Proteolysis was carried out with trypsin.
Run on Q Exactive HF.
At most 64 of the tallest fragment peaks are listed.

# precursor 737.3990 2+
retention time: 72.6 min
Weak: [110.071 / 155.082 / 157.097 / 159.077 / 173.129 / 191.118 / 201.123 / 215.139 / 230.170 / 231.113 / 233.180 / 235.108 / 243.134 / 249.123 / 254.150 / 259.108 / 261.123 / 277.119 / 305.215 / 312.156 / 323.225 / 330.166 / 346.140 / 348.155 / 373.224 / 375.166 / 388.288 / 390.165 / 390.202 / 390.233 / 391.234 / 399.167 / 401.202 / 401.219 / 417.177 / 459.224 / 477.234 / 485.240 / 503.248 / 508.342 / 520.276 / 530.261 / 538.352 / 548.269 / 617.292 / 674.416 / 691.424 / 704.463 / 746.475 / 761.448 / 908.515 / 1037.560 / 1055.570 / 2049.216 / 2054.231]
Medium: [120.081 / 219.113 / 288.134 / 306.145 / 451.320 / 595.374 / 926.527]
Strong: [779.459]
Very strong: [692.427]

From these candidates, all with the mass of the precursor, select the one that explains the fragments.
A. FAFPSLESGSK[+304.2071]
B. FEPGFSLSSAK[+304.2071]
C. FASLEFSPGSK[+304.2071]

Candidate C: FASLEFSPGSK[+304.2071].

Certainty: near certain
What each peak is:
- 692.427: y(4)
- 779.459: y(5)
- 120.081: F immonium
- 926.527: y(6)
- 306.145: b(3)
- 288.134: b(3)-H2O
- 595.374: y(3)
- 451.320: y(1)
- 219.113: b(2)
- 538.352: y(2)
- 173.129: SL-CO internal
- 201.123: SL internal
- 1055.570: y(7)
- 330.166: SLE internal
- 243.134: LE internal
- 191.118: a(2)
- 305.215: cleaved tag
- 401.219: b(4)-H2O
- 277.119: EF internal
- 312.156: SLE-H2O internal
- 235.108: FS internal
- 674.416: y(4)-H2O
- 530.261: b(5)-H2O
- 761.448: y(5)-H2O
- 520.276: a(5)
- 390.202: LEF internal
- 548.269: b(5)
- 401.202: ASLE internal
- 477.234: SLEF internal
- 1037.560: y(7)-H2O
- 249.123: EF-CO internal
- 259.108: EF-H2O internal
- 159.077: AS internal
- 908.515: y(6)-H2O
- 215.139: LE-CO internal
- 155.082: PG internal
- 390.233: y(5) 2+